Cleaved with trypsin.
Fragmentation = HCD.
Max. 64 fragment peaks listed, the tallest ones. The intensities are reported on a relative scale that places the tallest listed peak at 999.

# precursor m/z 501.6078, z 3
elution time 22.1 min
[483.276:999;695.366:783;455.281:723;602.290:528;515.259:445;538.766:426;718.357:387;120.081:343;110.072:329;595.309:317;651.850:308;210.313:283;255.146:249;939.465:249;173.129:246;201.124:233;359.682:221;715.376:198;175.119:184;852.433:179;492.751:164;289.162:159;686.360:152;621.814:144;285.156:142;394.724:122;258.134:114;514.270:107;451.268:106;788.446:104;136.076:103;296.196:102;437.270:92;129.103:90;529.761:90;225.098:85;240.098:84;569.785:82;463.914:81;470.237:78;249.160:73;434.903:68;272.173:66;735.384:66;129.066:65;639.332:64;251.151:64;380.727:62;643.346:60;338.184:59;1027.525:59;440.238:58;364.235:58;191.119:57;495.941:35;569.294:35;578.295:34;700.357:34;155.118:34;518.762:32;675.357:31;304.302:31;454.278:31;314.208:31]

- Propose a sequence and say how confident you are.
  LSLLHSHLSPENR
P(correct): 99%

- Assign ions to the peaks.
    110.072 immonium H
  173.129 a2
  175.119 y1
  201.124 b2
  225.098 int HS
  251.151 int LH
  258.134 y4²⁺
  289.162 y2
  296.196 b3-H2O
  314.208 b3
  338.184 int LHS
  364.235 int LLH
  394.724 b7²⁺
  434.903 y11³⁺
  451.268 b8²⁺
  463.914 y12³⁺
  470.237 y8²⁺
  515.259 y4
  529.761 y9-H2O²⁺
  538.766 y9²⁺
  595.309 y10²⁺
  602.290 y5
  651.850 y11²⁺
  686.360 y12-H2O²⁺
  695.366 y12²⁺
  715.376 y6
  788.446 b7
  852.433 y7
  939.465 y8